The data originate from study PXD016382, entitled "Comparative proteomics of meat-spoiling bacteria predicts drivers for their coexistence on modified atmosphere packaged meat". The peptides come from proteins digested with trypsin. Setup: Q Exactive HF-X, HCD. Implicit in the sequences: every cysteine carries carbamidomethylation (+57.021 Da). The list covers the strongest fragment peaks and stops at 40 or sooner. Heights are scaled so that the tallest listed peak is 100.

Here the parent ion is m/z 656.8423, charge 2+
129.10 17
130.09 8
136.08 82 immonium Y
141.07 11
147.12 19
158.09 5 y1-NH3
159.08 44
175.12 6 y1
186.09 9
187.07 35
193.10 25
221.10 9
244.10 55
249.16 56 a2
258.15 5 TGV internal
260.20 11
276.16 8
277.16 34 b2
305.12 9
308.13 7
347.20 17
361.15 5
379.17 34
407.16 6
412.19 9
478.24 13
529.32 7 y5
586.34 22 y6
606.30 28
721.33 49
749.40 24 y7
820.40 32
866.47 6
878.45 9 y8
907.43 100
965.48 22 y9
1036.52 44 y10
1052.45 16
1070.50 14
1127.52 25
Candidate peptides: {"YLASEYGPTGVR": 0.99}
Formula: C59H89N15O19 | Theoretical neutral mass: 1311.6459 Da | Precursor mass error: +18.4 ppm | Cleavages seen: 7 of 11 | Protein match: Enoyl-[acyl-carrier-protein] reductase [NADH] (fabI, A0A1D2KV25) | Measured neutral mass: 1311.670 Da